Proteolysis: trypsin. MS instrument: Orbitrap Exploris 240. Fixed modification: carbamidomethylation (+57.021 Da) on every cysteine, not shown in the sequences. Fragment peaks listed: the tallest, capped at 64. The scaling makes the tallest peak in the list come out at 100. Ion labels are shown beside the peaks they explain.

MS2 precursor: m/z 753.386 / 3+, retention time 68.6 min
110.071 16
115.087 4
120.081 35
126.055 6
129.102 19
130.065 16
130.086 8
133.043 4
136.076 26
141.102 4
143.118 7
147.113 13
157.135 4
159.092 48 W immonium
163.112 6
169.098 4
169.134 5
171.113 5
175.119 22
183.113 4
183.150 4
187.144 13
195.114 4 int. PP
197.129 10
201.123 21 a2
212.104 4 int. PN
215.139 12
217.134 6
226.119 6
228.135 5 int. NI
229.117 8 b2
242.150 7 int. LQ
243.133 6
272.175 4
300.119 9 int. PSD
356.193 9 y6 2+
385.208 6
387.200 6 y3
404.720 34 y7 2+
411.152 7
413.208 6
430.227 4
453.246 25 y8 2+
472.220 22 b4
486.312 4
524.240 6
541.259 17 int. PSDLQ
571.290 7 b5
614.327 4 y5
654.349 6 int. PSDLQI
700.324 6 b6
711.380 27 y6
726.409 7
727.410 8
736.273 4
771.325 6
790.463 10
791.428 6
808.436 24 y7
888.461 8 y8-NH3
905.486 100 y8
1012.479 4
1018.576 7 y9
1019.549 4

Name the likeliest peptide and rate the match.
1) DIWGVEPSDLQIPPPNIPRD 0.99

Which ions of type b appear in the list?
b2, b4, b5 and b6.